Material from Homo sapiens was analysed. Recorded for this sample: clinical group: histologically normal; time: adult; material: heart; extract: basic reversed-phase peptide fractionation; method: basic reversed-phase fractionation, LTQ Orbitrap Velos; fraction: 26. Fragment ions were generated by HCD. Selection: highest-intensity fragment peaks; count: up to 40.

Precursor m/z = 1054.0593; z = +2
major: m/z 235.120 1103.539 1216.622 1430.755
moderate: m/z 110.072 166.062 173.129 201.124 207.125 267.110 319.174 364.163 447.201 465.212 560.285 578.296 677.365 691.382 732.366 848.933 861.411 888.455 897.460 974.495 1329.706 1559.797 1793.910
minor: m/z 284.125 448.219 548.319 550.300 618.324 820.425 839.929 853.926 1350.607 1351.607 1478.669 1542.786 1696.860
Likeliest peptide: SLLPHETLLEIENAVESGR
Certainty: very high, 99%
Calculated mass: 2106.0957 Da
Explained intensity: 88%
Precursor neutral mass: 2106.104 Da
Annotated peaks: 235.120 = int PH, 1216.622 = y11+, 1430.755 = y13+, 1103.539 = y10+, 1559.797 = y14+, 201.124 = b2+, 974.495 = y9+, 207.125 = int PH-CO, 1329.706 = y12+, 364.163 = int PHE, 897.460 = y16++, 173.129 = a2+, 732.366 = y7+, 848.933 = y15++, 861.411 = y8+, 319.174 = y3+, 267.110 = int HE, 578.296 = int PHETL, 465.212 = int PHET, 110.072 = imm(H), 1793.910 = y16+, 677.365 = b6+, 888.455 = y16-H2O++, 691.382 = int PHETLL, 448.219 = y4+, 1696.860 = y15+, 618.324 = y6+, 548.319 = b5+, 839.929 = y15-H2O++